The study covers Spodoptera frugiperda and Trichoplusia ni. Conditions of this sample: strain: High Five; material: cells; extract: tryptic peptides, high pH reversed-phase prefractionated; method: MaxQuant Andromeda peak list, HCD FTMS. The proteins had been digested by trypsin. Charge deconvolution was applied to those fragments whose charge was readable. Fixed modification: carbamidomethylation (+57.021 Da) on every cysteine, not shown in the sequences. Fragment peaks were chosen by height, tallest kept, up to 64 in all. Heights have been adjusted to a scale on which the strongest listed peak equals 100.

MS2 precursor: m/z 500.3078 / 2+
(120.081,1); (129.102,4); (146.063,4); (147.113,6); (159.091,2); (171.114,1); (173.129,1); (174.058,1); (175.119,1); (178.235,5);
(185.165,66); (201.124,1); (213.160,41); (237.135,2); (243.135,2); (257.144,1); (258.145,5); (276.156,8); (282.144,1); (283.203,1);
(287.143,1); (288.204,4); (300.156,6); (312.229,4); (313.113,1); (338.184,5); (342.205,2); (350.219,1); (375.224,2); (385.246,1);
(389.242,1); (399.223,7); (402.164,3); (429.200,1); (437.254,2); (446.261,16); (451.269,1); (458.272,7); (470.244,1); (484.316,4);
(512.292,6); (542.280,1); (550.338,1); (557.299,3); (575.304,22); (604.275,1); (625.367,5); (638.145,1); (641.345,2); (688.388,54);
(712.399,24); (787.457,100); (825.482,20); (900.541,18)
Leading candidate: VLVLEGIEK [99%]
Calculated mass: 998.6012 Da
Share of listed intensity explained: 76%
Backbone bonds with an ion: 8 of 8
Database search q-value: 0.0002
Measured neutral mass: 998.601 Da
Residues whose order the peaks leave open: none
Assignments: {"y1": 147.113, "y2": 276.156, "y3": 389.242, "y4": 446.261, "y5": 575.304, "y6": 688.388, "y7": 787.457, "y8": 900.541, "b2": 213.160, "b3": 312.229, "y1-H2O": 129.102, "y2-H2O": 258.145, "y5-H2O": 557.299, "a2": 185.165, "internal GI": 171.114, "internal LE": 243.135, "internal LEG-H2O": 282.144, "internal LEG": 300.156, "internal VLE": 342.205, "internal VLEG": 399.223, "internal EGIE": 429.200}